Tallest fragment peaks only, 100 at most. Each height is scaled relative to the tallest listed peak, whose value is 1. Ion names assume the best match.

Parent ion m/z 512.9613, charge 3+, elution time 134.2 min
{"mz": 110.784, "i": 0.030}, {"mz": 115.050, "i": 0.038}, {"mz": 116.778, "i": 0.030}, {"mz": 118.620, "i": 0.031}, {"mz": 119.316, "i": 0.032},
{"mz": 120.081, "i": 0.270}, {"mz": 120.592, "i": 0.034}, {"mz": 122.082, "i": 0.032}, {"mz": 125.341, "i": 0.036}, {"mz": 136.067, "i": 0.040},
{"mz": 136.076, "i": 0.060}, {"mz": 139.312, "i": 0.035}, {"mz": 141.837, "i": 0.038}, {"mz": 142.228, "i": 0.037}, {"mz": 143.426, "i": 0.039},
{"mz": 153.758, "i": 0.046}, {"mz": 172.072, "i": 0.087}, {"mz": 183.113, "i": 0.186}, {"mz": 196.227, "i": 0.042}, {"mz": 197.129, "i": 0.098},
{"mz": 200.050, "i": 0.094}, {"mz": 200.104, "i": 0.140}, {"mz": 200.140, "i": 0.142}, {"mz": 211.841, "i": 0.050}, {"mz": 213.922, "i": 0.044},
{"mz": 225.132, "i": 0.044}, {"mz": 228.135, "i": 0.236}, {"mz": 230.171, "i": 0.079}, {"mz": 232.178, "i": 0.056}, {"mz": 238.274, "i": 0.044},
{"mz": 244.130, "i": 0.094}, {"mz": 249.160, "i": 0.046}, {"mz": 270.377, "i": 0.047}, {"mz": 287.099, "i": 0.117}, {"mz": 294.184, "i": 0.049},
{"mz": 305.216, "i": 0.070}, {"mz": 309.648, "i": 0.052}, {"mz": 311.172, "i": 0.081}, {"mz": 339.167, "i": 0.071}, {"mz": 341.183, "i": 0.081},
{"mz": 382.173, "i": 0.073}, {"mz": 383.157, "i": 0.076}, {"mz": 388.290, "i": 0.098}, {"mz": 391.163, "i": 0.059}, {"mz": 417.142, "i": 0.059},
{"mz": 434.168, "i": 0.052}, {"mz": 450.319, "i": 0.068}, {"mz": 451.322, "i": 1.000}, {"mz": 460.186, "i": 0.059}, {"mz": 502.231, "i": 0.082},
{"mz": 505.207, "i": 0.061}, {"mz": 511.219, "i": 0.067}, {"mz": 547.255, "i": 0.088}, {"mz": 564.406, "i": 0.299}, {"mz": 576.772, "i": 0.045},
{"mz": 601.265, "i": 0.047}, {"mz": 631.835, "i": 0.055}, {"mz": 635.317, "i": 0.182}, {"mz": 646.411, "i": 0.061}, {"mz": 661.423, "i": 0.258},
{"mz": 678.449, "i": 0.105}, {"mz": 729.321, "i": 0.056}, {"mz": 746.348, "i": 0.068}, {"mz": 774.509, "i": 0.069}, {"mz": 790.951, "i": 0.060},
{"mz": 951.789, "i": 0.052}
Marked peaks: F immonium at 120.081; NG internal at 172.072; AQ internal at 200.104; a2 at 200.140; b2 at 228.135; NGD internal at 287.099; whole tag at 305.216; b4-H2O at 382.173; b4-NH3 at 383.157; GDFA internal at 391.163; NGDF internal at 434.168; y1 at 451.322; b5 at 547.255; y2 at 564.406; b6-NH3 at 601.265; y3-NH3 at 661.423; y3 at 678.449; b7-NH3 at 729.321; b7 at 746.348; y4-NH3 at 774.509
Best hit: LNGDFAQLNLK[TMTpro]
Est. probability: 99%
Could also be: none close
Modifications: a TMTpro tag on K11
Chemical formula: C63[13C]7H114N16[15N]2O20
Precursor error: -0.8 ppm
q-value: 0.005
From protein: Cadherin-2 (Cdh2, P15116)
Protein positions: 657-667

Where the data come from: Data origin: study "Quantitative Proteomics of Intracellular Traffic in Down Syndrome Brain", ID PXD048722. The sample analysed here came from Mus musculus. Peptides were produced with trypsin as the protease. Acquisition was done on Orbitrap Fusion.